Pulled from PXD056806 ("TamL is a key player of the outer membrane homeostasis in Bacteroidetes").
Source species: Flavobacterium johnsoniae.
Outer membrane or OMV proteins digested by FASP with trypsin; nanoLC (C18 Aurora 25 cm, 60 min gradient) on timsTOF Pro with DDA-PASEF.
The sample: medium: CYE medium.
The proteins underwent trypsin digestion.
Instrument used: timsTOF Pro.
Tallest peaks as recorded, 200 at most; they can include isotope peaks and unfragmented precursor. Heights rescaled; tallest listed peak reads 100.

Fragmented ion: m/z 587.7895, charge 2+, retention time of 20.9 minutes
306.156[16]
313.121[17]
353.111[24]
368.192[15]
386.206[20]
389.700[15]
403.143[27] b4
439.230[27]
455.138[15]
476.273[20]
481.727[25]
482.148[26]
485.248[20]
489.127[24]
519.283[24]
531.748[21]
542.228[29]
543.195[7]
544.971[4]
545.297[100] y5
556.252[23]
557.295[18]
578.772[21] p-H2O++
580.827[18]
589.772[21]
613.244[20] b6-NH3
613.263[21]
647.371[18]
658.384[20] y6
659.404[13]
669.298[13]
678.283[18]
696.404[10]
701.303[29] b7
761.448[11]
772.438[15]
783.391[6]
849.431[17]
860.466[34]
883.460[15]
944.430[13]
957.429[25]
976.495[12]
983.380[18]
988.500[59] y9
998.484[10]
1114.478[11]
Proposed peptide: ADESNLAVAER
Estimated probability: 99%
Mods: none | Mass error: +1.6 ppm | Intensity explained: 28% | Bond coverage: 5 of 10